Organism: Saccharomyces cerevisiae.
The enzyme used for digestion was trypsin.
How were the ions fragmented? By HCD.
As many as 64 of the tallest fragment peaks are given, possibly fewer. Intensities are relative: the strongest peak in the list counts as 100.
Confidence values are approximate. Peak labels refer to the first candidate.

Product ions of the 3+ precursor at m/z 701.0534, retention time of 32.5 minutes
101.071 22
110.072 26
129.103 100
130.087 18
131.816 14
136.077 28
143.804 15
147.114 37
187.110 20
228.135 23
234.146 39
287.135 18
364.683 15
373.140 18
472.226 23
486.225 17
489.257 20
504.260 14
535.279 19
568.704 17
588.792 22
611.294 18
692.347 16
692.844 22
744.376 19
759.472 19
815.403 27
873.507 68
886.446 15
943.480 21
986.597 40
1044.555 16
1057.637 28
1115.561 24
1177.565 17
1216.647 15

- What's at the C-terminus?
  Residue: lysine (K).

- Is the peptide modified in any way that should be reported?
  No.

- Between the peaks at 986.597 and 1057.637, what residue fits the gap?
  Here the gap is 71.040, a match for alanine (A) with its residue mass of 71.037.

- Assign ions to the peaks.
  y1 +K at 147.114, y6 at 759.472, y7 +N at 873.507, y8 +I at 986.597, y9 +A at 1057.637, b4 at 489.257, b7 +PGT at 744.376, b8 +A at 815.403, b9 +A at 886.446, b10 +G at 943.480, b12 +TA at 1115.561, y1-H2O at 129.103, y1-NH3 at 130.087, b4-NH3 at 472.226, int(IN) at 228.135, int(NEE) at 373.140, int(INEE) at 486.225, Imm-Q at 101.071

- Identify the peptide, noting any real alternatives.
  KTMQPGTAAGTAINEEILKK
Probability correct: 99%

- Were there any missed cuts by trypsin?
  Missed cleavage count: 2; located after K1 and K19.

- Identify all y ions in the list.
  y1, y6, y7, y8 and y9.